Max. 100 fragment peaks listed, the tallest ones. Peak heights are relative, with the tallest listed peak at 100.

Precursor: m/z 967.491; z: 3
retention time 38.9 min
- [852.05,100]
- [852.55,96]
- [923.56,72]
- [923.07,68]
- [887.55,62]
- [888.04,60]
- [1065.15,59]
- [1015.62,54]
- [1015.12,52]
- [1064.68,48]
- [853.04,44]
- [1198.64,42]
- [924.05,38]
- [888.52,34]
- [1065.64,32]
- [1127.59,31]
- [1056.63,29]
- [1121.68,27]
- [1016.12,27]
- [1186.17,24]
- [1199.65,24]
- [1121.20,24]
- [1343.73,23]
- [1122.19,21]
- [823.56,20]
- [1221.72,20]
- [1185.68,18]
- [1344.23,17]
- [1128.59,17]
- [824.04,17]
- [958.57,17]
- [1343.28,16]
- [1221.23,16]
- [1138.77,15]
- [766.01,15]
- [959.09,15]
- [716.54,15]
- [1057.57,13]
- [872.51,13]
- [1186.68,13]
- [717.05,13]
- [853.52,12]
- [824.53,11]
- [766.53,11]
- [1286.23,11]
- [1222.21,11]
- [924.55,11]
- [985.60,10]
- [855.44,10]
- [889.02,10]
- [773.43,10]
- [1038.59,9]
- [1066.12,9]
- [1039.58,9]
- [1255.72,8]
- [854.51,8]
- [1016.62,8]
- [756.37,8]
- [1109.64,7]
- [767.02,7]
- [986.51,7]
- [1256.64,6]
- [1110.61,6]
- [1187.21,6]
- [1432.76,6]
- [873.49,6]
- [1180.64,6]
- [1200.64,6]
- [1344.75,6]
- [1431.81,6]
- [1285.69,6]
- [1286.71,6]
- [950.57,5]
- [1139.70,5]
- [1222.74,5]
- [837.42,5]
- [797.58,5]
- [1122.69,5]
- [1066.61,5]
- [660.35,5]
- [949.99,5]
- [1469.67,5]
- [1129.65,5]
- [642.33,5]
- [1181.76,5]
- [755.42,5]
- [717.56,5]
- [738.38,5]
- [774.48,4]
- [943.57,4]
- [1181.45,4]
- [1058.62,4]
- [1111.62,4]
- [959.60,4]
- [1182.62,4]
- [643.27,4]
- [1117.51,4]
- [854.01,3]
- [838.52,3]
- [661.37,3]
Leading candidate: TNDEAEIVLAAAGDVPTQEIMAASDKLK
Assignment confidence: confident, 99%
Modifications: none
Formula: C123H206N32O46S
Matched intensity: 42%
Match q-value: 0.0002
Residues whose order the peaks leave open: T1-N2, P16-K28
Ions assigned:
1431.81: y13
716.54: y13(2+)
766.01: y14(2+)
823.56: y15(2+)
852.05: y16(2+)
887.55: y17(2+)
923.07: y18(2+)
1015.12: y20(2+)
1064.68: y21(2+)
1185.68: y23(2+)
1221.23: y24(2+)
1285.69: y25(2+)
1343.28: y26(2+)
660.35: b6
773.43: b7
872.51: b8
985.60: b9
1056.63: b10
1127.59: b11
1198.64: b12
1255.72: b13
1469.67: b15
642.33: b6-18
755.42: b7-18
756.37: b7-17
855.44: b8-17
1038.59: b10-18
1109.64: b11-18
1180.64: b12-18
958.57: y19(2+) or y9-18
774.48: b7 M+1
873.49: b8 M+1
986.51: b9 M+1
1057.57: b10 M+1
1128.59: b11 M+1
1181.45: b12-18 M+1
1256.64: b13 M+1
1432.76: y13 M+1

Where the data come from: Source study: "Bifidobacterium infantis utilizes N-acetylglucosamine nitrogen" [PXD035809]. Species listed for the study: Bifidobacterium longum subsp. infantis and Bifidobacterium longum subsp. infantis ATCC 15697 = JCM 1222 = DSM 20088. Sample conditions: strain: ATCC 15697 (UMA 272); material: cells; medium: modified MRS with L-cysteine 0.03% only; time: mid-exponential phase. For digestion, trypsin was used. Note that the instrument was Orbitrap Fusion. The fragment scans are low resolution (about ±0.5 m/z).